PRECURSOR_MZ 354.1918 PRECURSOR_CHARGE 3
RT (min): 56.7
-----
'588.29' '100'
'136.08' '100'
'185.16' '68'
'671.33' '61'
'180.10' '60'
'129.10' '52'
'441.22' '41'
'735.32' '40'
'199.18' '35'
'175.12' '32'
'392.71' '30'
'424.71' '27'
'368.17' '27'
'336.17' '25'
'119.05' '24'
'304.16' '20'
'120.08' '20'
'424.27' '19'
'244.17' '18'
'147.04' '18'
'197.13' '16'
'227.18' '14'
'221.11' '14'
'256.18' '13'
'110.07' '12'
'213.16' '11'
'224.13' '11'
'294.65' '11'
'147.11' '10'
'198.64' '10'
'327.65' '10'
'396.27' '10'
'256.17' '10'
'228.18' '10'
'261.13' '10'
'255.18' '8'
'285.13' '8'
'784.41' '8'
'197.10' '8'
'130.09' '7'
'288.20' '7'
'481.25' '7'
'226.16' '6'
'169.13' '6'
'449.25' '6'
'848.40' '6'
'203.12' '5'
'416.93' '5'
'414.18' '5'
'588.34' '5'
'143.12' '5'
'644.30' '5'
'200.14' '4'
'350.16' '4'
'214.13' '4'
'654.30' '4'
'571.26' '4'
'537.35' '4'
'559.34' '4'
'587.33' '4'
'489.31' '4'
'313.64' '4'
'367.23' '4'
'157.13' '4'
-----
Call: VLLM(+15.99)FHER 0.99
Modified residues: oxidation on M4 | Molecular formula: C48H77N13O12S | Monoisotopic mass: 1059.5535 Da | Explained intensity: 50% | Bonds covered: 7 of 7 | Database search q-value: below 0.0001 | Order not shown by the fragments: none
Labelled peaks: 110.07: immonium H, 120.08: immonium F, 175.12: y1, 185.16: a2, 213.16: b2, 221.11: y3++, 294.65: y4++, 304.16: y2, 336.17: y5-CH4SO++, 368.17: y5++, 392.71: y6-CH4SO++, 414.18: internal FHE, 424.71: y6++, 441.22: y3, 449.25: y7-CH4SO++, 481.25: y7++, 571.26: y4-NH3, 588.29: y4, 671.33: y5-CH4SO, 735.32: y5, 784.41: y6-CH4SO, 848.40: y6

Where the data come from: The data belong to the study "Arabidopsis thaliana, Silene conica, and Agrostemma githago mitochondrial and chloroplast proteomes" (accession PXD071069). Recorded for this sample: organism: Arabidopsis thaliana; strain: Col-0; material: purified chloroplasts from rosette leaves; time: about 9 weeks after sowing; medium: potting mix, short day (10 h light); extract: PreOmics iST lysis, S-trap tryptic digest. Proteins were digested with trypsin. Data were collected with HCD fragmentation on Q Exactive HF.